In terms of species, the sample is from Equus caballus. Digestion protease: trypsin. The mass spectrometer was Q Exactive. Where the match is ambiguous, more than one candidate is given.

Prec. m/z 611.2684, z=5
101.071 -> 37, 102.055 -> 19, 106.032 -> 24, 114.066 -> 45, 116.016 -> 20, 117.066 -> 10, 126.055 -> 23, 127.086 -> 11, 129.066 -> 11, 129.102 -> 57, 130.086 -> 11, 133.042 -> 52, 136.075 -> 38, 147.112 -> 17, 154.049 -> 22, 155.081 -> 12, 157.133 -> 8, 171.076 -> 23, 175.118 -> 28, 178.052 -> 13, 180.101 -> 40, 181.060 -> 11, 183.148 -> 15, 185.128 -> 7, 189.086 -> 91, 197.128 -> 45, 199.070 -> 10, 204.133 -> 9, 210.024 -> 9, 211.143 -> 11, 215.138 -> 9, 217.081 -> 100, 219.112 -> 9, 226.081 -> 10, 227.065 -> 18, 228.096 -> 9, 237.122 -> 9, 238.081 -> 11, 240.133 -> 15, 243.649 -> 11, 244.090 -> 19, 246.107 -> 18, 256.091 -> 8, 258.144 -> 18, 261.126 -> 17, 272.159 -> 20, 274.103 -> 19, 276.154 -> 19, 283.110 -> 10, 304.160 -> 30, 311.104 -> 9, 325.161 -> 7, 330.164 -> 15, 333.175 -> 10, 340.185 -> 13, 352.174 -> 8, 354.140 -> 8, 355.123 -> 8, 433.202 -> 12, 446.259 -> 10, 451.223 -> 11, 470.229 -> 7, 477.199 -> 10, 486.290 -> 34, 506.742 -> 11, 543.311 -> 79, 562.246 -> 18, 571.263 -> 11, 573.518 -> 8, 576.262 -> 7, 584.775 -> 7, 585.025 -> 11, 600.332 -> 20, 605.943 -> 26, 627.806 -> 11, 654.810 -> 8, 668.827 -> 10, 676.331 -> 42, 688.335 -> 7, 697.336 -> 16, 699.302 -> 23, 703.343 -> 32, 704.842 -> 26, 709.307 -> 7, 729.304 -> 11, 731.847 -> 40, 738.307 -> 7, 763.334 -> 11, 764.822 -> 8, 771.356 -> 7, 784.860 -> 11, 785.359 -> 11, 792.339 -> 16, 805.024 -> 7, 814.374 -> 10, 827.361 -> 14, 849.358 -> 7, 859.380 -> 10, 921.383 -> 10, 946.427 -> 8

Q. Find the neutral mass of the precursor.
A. A neutral mass of 3051.306 Da follows from (m/z − 1.00728) × 5.

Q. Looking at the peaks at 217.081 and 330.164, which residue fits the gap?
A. A residue mass of 113.084, that of leucine or isoleucine (L/I), matches the observed gap of 113.083.

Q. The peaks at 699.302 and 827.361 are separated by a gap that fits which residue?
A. gap=128.059; residue=glutamine (Q); residue mass=128.059

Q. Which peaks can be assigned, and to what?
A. 175.118 (y1), 304.160 (y2), 433.202 (y3), 562.246 (y4), 699.302 (y5), 827.361 (y6), 506.742 (y7 2+), 571.263 (y8 2+), 627.806 (y9 2+), 676.331 (y10 2+), 451.223 (y10 3+), 704.842 (y11 2+), 470.229 (y11 3+), 784.860 (y12 2+), 805.024 (y19 3+), 859.380 (y20 3+), 217.081 (b2), 330.164 (b3), 477.199 (b4), 199.070 (b2-H2O), 576.262 (b5-CH4SO), 792.339 (b7-CH4SO), 921.383 (b8-CH4SO), 189.086 (a2), 340.185 (PLE internal), 101.071 (Imm-Q), 102.055 (Imm-E), 133.042 (Imm-C(cam)), 136.075 (Imm-Y), 785.359 (y12 2+ 13C)

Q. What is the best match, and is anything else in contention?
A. SEIM(+15.99)YTDEKQDQC(+57.02)GPLEK(+57.02)QHEEER [0.85]; other [0.15]

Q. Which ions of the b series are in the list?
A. b2, b3 and b4.